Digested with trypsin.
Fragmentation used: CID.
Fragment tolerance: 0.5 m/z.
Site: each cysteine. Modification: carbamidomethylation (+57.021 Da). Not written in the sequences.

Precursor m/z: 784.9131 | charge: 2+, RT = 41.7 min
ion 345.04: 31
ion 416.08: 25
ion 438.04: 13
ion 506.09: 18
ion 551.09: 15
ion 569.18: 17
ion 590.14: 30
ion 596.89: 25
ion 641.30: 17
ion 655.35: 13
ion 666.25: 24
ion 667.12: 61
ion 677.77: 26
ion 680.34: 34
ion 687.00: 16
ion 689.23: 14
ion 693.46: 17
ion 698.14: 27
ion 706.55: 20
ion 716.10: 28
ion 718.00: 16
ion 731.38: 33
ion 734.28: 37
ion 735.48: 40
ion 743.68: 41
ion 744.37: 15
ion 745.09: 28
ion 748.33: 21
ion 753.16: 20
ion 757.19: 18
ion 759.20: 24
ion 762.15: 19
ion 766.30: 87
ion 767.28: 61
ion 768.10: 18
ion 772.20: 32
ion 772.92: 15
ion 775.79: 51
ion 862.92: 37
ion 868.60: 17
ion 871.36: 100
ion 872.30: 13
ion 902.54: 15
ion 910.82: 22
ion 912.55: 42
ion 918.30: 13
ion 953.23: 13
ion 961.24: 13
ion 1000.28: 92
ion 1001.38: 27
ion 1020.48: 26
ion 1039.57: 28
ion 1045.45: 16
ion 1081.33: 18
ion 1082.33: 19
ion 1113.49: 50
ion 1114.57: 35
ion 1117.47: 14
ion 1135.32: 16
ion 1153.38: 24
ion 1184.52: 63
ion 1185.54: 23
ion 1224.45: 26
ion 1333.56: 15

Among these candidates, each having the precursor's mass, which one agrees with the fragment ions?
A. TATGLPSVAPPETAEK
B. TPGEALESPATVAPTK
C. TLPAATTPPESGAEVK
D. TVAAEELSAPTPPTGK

B
Matched b and y ions by option: 1 for A, 13 for B, 4 for C and 3 for D.

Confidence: 99%
Fragment ions:
y3 345.04
y4 416.08
b5-H2O 438.04
b6-H2O 551.09
b6 569.18
b7 698.14
y15^2+ 734.28
a8 757.19
precursor-H2O^2+ 775.79
y9 871.36
y9 M+1 872.30
b10 953.23
y10 1000.28
y10 M+1 1001.38
y11 1113.49
y11 M+1 1114.57
b12 1153.38
y12 1184.52
y12 M+1 1185.54
b13 1224.45